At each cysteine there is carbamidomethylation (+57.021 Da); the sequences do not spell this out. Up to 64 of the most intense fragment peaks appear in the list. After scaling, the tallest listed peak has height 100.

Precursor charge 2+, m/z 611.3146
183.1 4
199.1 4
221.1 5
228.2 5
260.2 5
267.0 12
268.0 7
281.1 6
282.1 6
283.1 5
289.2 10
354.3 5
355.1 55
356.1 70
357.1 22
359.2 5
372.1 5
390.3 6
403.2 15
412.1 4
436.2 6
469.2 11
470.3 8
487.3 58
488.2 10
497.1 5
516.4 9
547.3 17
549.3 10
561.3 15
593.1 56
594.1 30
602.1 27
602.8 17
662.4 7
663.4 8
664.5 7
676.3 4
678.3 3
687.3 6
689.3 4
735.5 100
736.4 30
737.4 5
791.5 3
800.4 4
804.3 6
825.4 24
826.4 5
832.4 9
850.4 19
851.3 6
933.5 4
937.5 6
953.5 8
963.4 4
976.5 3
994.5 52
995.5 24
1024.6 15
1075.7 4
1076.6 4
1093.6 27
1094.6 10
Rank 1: KVGSN(deam)GELFGGR (confidence 99%)
Elemental formula: C52H84N16O18
Theoretical neutral mass: 1220.6150 Da
Bonds covered: 9 of 11
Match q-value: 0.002
Stretches of unproven order: G10-R12
Matched peaks: 228.2 (b2), 289.2 (y3), 354.3 (b4-H2O), 372.1 (b4), 436.2 (y4), 469.2 (b5-H2O), 487.3 (b5), 488.2 (b5 isotope), 547.3 (y11++), 549.3 (y5), 602.1 (parent-H2O++), 678.3 (y6), 735.5 (y7), 736.4 (y7 isotope), 832.4 (y8-H2O), 850.4 (y8), 851.3 (y8 isotope), 933.5 (b9), 937.5 (y9), 976.5 (y10-H2O), 994.5 (y10), 995.5 (y10 isotope), 1076.6 (y11-NH3), 1093.6 (y11), 1094.6 (y11 isotope)

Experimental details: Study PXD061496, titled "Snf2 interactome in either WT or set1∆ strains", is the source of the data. Source organism: Saccharomyces cerevisiae. Sample conditions: material: Snf2-GFP affinity purification; extract: GFP nanobody pull-down, in-gel trypsin digest. The protease used was trypsin. Mass spectrometer: Orbitrap Fusion. Fragment m/z values are accurate only to about 0.5.